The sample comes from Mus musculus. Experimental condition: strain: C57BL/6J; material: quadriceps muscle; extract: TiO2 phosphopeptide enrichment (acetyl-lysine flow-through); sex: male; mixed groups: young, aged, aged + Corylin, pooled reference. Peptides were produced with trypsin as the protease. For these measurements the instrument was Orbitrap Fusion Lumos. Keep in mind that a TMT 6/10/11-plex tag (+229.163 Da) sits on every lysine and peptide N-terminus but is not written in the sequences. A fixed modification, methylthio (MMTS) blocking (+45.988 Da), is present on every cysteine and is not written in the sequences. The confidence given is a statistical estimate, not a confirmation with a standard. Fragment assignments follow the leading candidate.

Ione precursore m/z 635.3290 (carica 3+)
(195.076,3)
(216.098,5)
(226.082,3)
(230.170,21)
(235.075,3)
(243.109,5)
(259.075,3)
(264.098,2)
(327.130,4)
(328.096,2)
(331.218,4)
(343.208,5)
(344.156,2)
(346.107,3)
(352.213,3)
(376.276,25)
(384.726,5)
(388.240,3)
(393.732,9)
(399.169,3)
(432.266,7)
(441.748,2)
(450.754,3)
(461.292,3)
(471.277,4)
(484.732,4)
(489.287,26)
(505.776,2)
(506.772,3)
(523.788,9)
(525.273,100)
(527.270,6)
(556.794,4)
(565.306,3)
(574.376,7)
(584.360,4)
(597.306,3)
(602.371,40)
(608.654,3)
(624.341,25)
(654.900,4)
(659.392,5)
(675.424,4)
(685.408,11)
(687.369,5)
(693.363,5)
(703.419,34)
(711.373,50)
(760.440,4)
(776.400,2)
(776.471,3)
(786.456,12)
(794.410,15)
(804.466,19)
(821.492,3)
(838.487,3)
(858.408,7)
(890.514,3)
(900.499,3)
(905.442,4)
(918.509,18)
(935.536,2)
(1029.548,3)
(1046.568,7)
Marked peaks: 376.276: y1; 525.273: y2; 624.341: y3; 711.373: y4; 858.408: y5; 331.218: b1; 388.240: b2; 489.287: b3; 602.371: b4; 703.419: b5; 804.466: b6; 918.509: b7; 1046.568: b8; 693.363: y4-H2O; 794.410: y5-CH4SO; 484.732: y6-H2O 2+; 471.277: b3-H2O; 584.360: b4-H2O; 685.408: b5-H2O; 786.456: b6-H2O; 900.499: b7-H2O; 1029.548: b8-NH3; 461.292: a3; 574.376: a4; 675.424: a5; 776.471: a6; 890.514: a7; 216.098: internal TN; 235.075: internal M[+15.9949]S; 243.109: internal NQ; 344.156: internal TNQ; 230.170: tag ion
Ranking:
- TGTLTTNQM[+15.9949]SVCK, 0.99
Modified residues: oxidation on M9; Monoisotopic mass: 1902.9619 Da; Explained intensity: 79%; Bonds covered: 12 of 12; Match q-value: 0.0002; Protein match: Sarcoplasmic/endoplasmic reticulum calcium ATPase 1 (Atp2a1, Q8R429); Protein positions: 353-365; Species: Mus musculus; Measured neutral mass: 1902.965 Da; Order not shown by the fragments: none